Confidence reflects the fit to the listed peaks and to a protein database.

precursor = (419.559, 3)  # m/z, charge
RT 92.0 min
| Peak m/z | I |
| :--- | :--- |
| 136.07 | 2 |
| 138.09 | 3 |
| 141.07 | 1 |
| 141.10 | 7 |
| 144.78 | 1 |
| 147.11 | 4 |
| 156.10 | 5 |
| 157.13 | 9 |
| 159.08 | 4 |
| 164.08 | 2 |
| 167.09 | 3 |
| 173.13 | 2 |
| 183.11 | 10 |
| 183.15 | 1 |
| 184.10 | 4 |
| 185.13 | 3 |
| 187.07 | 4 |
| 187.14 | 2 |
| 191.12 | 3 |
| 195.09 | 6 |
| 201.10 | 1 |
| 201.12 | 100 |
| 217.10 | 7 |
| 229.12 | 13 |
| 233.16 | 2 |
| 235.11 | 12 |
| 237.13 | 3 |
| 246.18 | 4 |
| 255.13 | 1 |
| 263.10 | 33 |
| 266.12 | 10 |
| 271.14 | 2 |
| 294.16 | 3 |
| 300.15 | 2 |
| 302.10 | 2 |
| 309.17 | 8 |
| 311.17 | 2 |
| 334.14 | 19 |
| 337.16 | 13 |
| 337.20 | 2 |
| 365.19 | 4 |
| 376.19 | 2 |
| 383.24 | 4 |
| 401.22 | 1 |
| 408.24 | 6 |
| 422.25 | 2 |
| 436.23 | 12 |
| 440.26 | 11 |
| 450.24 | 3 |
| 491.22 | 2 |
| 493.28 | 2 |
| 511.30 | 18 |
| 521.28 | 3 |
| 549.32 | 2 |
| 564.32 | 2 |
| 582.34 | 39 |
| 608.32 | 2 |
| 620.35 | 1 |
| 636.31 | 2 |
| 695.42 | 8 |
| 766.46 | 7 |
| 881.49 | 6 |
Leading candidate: DLFDAIAAGHVK
Est. probability: 99%
Mods: none
Monoisotopic mass: 1255.6561 Da
Backbone bonds with an ion: 10 of 11
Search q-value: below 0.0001
Order taken from the database: D1-L2
Identified fragments:
147.11,y1+
157.13,int(AI-CO)
159.08,int(DA-CO)
167.09,int(GH-CO)
185.13,int(AI)
187.07,int(DA)
195.09,int(GH)
201.12,a2+
229.12,b2+
235.11,int(FD-CO)
237.13,int(HV)
246.18,y2+
263.10,int(FD)
266.12,int(AGH)
294.16,int(GHV)
300.15,int(DAI)
334.14,int(FDA)
337.16,int(AAGH)
365.19,int(AGHV)
376.19,b3+
383.24,y3+
422.25,y4-H2O+
440.26,y4+
491.22,b4+
511.30,y5+
582.34,y6+
695.42,y7+
766.46,y8+
881.49,y9+

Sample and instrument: The sample was sourced from Cupriavidus metallidurans CH34. Sample conditions: medium: Tris-buffered mineral salt medium with sodium gluconate. The peptides come from proteins digested with trypsin. Recorded with HCD fragmentation (instrument: Orbitrap Exploris 480).